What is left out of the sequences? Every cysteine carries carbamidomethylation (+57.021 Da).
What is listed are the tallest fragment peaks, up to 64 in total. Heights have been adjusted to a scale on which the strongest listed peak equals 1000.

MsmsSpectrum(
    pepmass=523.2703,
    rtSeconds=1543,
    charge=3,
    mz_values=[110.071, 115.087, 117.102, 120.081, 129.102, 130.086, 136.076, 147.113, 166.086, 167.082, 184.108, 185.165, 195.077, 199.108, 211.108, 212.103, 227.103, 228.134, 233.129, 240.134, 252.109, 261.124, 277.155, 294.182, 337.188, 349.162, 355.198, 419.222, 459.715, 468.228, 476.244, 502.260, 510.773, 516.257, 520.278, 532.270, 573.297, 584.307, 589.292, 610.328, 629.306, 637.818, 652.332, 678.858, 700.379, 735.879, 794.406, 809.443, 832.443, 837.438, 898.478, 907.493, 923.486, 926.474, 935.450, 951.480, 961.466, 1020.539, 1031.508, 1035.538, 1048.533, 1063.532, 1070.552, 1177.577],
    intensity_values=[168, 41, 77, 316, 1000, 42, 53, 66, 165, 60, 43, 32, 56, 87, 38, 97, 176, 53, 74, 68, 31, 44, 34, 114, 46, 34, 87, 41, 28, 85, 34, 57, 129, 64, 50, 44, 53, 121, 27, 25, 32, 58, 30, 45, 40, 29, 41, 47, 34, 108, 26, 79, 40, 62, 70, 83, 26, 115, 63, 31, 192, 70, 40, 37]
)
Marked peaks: 166.09 = y1 +F | 294.18 = y2 +K | 520.28 = y4 +PE | 610.33 = y10^2 | 678.86 = y11^2 +H | 735.88 = y12^2 +N | 212.10 = b2 +PN | 349.16 = b3 +H | 652.33 = b5 +FR | 935.45 = b8 +PEG | 468.23 = b8^2 | 1048.53 = b9 +L | 573.30 = b10^2 +P | 637.82 = b11^2 +E | 277.16 = y2-NH3 | 195.08 = b2-NH3 | 459.72 = b8-NH3^2 | 1031.51 = b9-NH3 | 516.26 = b9-NH3^2 | 629.31 = b11-NH3^2 | 184.11 = a2 | 1020.54 = a9 | 337.19 = int(PEK-H2O) | 355.20 = int(PEK) | 110.07 = immonium H | 120.08 = immonium F
Best hit: PNHFRPEGLPEKF (very high)
Monoisotopic mass: 1566.7943 Da; Error: -3.3 ppm; Explained intensity: 40%; Backbone bonds with an ion: 9 of 12; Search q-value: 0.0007; Protein's organism: Mus musculus; Peptide ends: one end was not made by the enzyme; Residues the ladder does not order: F4-R5, P6-G8

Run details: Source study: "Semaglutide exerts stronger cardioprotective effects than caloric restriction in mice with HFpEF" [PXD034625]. The biological source of the sample is Mus musculus. Sample conditions: material: blood plasma. Proteins were proteolysed with trypsin. Fragmentation was done with HCD.